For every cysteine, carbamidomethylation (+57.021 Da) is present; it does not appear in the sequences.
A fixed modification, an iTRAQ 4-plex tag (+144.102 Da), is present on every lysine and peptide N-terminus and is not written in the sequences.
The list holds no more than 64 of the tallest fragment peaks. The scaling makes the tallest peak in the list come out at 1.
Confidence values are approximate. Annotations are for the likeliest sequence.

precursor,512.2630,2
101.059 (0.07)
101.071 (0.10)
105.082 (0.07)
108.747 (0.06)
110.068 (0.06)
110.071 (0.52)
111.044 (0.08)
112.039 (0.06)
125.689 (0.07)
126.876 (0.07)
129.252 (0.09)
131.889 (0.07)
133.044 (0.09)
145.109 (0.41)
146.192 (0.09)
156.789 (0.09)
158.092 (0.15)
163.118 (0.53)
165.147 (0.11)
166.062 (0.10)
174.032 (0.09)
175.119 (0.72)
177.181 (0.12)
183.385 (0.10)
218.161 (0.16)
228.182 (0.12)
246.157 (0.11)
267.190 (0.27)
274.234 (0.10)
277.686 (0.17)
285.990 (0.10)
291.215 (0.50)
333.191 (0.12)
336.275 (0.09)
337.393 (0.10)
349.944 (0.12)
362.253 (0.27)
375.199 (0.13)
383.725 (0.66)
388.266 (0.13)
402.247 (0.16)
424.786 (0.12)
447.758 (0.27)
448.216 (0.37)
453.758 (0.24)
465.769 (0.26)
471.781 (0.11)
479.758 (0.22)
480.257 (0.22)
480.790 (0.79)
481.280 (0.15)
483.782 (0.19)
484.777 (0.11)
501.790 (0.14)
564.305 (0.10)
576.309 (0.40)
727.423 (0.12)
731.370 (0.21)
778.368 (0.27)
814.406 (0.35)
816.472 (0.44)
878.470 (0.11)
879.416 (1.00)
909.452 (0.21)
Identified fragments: 175.119 y1 | 145.109 cleaved tag | 576.309 y5 | 448.216 b3 | 778.368 y7 | 218.161 a1 | 158.092 y1-NH3 | 333.191 b2 | 246.157 b1 | 101.071 Imm-Q
Proposed peptide: TSDVSSQR
P(correct): 80%
Other candidates: something else - 20%

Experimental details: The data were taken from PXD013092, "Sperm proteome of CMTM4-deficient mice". Sample organism: Mus musculus. The sample: material: sperm; itraq mix: Cmtm4 knockout and wild type. Enzymatic digestion was performed using trypsin. Data were collected on Q Exactive.